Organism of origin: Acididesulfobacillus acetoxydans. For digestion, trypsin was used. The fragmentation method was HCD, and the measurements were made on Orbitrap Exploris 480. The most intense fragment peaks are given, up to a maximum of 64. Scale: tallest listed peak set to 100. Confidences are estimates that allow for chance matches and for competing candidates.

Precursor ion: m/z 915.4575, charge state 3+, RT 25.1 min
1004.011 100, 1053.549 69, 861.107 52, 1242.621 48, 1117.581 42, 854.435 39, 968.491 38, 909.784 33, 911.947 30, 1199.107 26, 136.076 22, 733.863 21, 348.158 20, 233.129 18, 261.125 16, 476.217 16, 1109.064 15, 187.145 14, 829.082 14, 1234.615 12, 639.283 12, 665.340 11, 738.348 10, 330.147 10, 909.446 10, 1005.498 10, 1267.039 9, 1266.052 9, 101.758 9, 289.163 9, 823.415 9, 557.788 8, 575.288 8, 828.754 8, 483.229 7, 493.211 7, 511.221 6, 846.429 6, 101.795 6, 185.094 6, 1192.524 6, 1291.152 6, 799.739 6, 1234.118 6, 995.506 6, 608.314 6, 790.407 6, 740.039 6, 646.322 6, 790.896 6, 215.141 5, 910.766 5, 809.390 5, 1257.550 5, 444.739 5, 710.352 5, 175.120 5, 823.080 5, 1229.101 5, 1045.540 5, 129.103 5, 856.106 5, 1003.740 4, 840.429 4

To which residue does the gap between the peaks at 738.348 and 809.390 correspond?
Subtraction gives 71.042, which matches the residue mass of alanine (A) (71.037).

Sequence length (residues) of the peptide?
24 residues in total.

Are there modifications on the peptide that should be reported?
No, none.

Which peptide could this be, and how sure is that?
YPSYQVALDQLHNTPENRVTEGGR
Certainty: 0.99
Alternatives: none in contention

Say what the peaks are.
m/z 175.12: y1 +R
m/z 289.16: y3 +GG
m/z 444.74: y8++
m/z 557.79: y10++ +PE
m/z 608.31: y11++ +T
m/z 665.34: y12++ +N
m/z 733.86: y13++ +H
m/z 790.41: y14++ +L
m/z 854.44: y15++ +Q
m/z 911.95: y16++ +D
m/z 968.49: y17++ +L
m/z 1004.01: y18++ +A
m/z 1053.55: y19++ +V
m/z 1117.58: y20++ +Q
m/z 1199.11: y21++ +Y
m/z 799.74: y21+++
m/z 1242.62: y22++ +S
m/z 828.75: y22+++
m/z 1291.15: y23++ +P
m/z 861.11: y23+++
m/z 261.13: b2 +YP
m/z 348.16: b3 +S
m/z 511.22: b4 +Y
m/z 639.28: b5 +Q
m/z 738.35: b6 +V
m/z 809.39: b7 +A
m/z 995.51: y18-NH3++
m/z 1109.06: y20-NH3++
m/z 1234.12: y22-NH3++
m/z 330.15: b3-H2O
m/z 493.21: b4-H2O
m/z 233.13: a2
m/z 483.23: a4
m/z 710.35: a6
m/z 909.45: precursor-H2O+++
m/z 909.78: precursor-NH3+++
m/z 185.09: int. PS
m/z 476.22: int. PSYQ
m/z 575.29: int. PSYQV
m/z 646.32: int. PSYQVA
m/z 136.08: imm. Y
m/z 829.08: y22+++ isotope
m/z 1234.62: y22-NH3++ isotope